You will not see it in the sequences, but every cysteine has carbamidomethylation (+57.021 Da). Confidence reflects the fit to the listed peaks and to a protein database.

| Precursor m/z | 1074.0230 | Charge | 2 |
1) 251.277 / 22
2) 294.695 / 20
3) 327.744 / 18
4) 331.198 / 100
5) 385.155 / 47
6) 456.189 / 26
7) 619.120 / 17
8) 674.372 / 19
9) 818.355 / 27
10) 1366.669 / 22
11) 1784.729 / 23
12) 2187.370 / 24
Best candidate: (pyro)-QCIATPFTDLEDVFPVPSK
ID confidence: uncertain
Precursor neutral mass: 2146.031 Da
Annotation:
331.198 y3 +PSK
385.155 b3 +(pyro)-QCI
456.189 b4 +A

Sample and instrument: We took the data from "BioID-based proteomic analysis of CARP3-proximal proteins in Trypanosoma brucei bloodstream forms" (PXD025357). Sampled organism(s): Trypanosoma brucei. Experimental condition: material: cells; time: bloodstream form. Proteins were digested with trypsin. Spectra from Q Exactive. Peaks come from MaxQuant's processed lists, in which most multiply charged fragments are given as 1+.